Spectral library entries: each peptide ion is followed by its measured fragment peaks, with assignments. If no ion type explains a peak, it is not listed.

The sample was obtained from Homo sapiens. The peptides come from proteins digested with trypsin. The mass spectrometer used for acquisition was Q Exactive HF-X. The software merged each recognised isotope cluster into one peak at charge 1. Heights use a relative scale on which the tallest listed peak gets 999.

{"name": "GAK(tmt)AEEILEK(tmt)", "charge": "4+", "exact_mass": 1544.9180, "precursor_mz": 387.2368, "data": [[101.0712, 128, "a2"], [102.0552, 233, "imm(E)"], [230.1711, 999, "whole tag"], [244.1583, 50, "y2-H2O²⁺"], [330.1305, 65, "internal AEE"], [376.2769, 818, "y1"], [458.3294, 23, "a3"], [469.2986, 39, "b3-NH3"], [486.3254, 132, "b3"], [487.3086, 264, "y2-H2O"], [505.3198, 349, "y2"], [557.3632, 47, "b4"], [558.3452, 45, "internal K(tmt)AE"], [618.4044, 84, "y3"], [686.4070, 57, "b5"], [687.3887, 71, "internal K(tmt)AEE"], [787.4545, 28, "a6"], [815.4487, 81, "b6"]]}
How sure: high

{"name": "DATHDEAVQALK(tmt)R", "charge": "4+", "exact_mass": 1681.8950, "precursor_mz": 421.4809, "data": [[101.0712, 101, "imm(Q)"], [102.0552, 67, "imm(E)"], [110.0716, 924, "imm(H)"], [158.0929, 90, "y1-NH3"], [159.0769, 453, "a2"], [175.1196, 425, "y1"], [187.0720, 72, "b2"], [230.1711, 999, "whole tag"], [316.1148, 76, "internal DEA"], [354.1418, 98, "internal THD"], [425.1791, 79, "b4"], [472.3195, 170, "y6²⁺"], [515.3510, 156, "y2-NH3"], [532.3782, 81, "y2"], [540.2067, 117, "b5"], [628.4368, 65, "y3-NH3"], [645.4631, 85, "y3"], [669.2499, 169, "b6"], [716.5005, 439, "y4"], [827.5308, 410, "y5-NH3"], [1014.6649, 164, "y7"], [1125.6963, 78, "y8-H2O"], [1143.7091, 251, "y8"]]}
How sure: high

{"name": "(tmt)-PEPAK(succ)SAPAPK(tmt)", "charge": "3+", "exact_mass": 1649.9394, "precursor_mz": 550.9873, "data": [[102.0551, 31, "imm(E)"], [141.1026, 173, "internal PA-CO"], [169.0976, 128, "internal PA"], [230.1709, 330, "whole tag"], [237.1685, 129, "y2²⁺"], [298.1407, 54, "internal EPA"], [376.2768, 231, "y1"], [428.2720, 60, "a2"], [456.2668, 344, "b2"], [461.2488, 19, "b6-H2O²⁺"], [473.3298, 999, "y2"], [544.3671, 123, "y3"], [545.3152, 14, "p-NH3³⁺"], [553.3197, 71, "b3"], [596.3624, 149, "a4"], [624.3568, 263, "b4"], [641.4205, 276, "y4"], [852.4691, 76, "b5"], [911.5055, 18, "a6"], [921.4914, 33, "b6-H2O"], [939.5026, 18, "b6"], [1010.5379, 26, "b7"]]}
How sure: fairly high

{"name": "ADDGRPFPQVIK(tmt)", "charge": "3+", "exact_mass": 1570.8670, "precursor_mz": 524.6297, "data": [[101.0710, 54, "imm(Q)"], [112.0873, 80, "imm(R-NH3)"], [120.0811, 96, "imm(F)"], [159.0768, 182, "a2"], [187.0719, 124, "b2"], [230.1709, 999, "whole tag"], [376.2764, 833, "y1"], [428.7026, 88, "b8²⁺"], [471.3500, 36, "y2-H2O"], [489.3609, 683, "y2"], [515.2219, 86, "b5"], [588.4293, 181, "y3"], [612.2747, 62, "b6"], [635.8999, 79, "y9²⁺"], [693.4097, 125, "y10²⁺"], [699.4637, 90, "y4-NH3"], [731.3494, 173, "a7"], [750.9193, 64, "y11²⁺"], [759.3451, 185, "b7"], [813.5432, 43, "y5"], [956.4592, 40, "a9"], [984.4563, 124, "b9"]]}
How sure: high

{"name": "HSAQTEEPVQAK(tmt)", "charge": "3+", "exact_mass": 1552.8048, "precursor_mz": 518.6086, "data": [[101.0711, 154, "imm(Q)"], [102.0552, 350, "imm(E)"], [110.0715, 999, "imm(H)"], [225.0989, 345, "b2"], [230.1710, 528, "whole tag"], [254.1199, 130, "b5-H2O²⁺"], [296.1357, 94, "b3"], [325.1874, 129, "internal PVQ"], [376.2767, 851, "y1"], [406.1835, 88, "b4-H2O"], [424.1946, 208, "b4"], [447.3139, 991, "y2"], [507.2315, 126, "b5-H2O"], [525.2421, 149, "b5"], [557.3625, 403, "y3-H2O"], [558.3456, 298, "y3-NH3"], [575.3726, 974, "y3"], [636.2753, 261, "b6-H2O"], [654.2864, 185, "b6"], [674.4399, 143, "y4"], [765.3179, 163, "b7-H2O"], [771.4944, 147, "y5"], [783.3289, 667, "b7"]]}
How sure: high